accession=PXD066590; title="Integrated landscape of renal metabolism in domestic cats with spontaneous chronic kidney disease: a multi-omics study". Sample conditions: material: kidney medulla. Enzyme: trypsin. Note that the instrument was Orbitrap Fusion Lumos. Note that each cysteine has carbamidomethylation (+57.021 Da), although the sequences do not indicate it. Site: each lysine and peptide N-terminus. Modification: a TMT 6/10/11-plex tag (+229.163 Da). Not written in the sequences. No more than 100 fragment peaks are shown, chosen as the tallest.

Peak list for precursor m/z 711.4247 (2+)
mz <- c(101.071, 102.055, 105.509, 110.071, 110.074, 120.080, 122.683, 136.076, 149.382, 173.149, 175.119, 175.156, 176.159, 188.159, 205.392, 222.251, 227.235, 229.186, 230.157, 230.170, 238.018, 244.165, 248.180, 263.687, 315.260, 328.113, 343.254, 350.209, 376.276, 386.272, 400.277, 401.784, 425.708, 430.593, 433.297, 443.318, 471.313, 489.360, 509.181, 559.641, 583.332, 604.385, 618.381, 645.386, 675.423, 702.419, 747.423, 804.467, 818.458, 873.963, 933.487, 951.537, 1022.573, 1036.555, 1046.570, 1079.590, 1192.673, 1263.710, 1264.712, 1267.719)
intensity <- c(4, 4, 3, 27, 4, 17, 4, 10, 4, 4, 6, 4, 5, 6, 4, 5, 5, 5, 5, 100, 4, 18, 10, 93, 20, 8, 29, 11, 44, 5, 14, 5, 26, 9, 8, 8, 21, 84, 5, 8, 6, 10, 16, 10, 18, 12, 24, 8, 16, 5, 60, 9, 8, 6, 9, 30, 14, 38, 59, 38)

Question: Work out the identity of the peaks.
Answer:
* 376.276 = y1
* 489.360 = y2
* 604.385 = y3
* 675.423 = y4
* 804.467 = y5
* 951.537 = y6
* 1022.573 = y7
* 1079.590 = y8
* 343.254 = b1
* 400.277 = b2
* 471.313 = b3
* 618.381 = b4
* 747.423 = b5
* 818.458 = b6
* 933.487 = b7
* 1046.570 = b8
* 315.260 = a1
* 443.318 = a3
* 702.419 = parent-18(2+)
* 102.055 = immonium E
* 120.080 = immonium F
* 230.170 = tag ion

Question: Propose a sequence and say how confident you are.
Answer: LGAFEADLK
Estimated confidence: confident, 99%
Next best: nothing close

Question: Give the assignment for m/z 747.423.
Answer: The ion observed at m/z 747.423 is b5. It represents the first 5 residues (LGAFE), charge 1+.

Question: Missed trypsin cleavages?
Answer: None.

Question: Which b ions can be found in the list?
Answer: b1, b2, b3, b4, b5, b6, b7 and b8.